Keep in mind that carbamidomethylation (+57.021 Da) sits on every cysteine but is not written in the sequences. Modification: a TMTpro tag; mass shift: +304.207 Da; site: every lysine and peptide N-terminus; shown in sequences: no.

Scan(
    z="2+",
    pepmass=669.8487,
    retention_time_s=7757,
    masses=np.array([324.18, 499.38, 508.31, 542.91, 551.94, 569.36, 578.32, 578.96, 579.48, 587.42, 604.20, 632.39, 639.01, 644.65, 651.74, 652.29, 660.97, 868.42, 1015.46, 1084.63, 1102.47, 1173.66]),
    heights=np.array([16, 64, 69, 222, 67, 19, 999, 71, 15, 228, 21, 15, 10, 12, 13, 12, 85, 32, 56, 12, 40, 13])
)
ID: ALYDTFSAF (high, 90%)
Mods: only the fixed ones
Calculated mass: 1337.6828 Da
Error: +0.0 ppm
Share of listed intensity explained: 11%
Specificity: one end was not made by the enzyme
Residues the ladder does not order: A1-Y3, D4-T5, A8-F9
What each peak is: 324.18 is y3, 652.29 is b3, 660.97 is prec-H2O++, 868.42 is b5, 1015.46 is b6, 1102.47 is b7

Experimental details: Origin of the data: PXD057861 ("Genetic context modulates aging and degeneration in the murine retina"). Origin (species): Mus musculus. Conditions of this sample: material: retina; mixed conditions: nine mouse strains at 4, 12 and 18 months, both sexes, plus pooled carrier channel. For digestion, trypsin was used. Acquisition: CID on Orbitrap Eclipse. Low-resolution MS/MS; allow 0.5 m/z on fragment masses.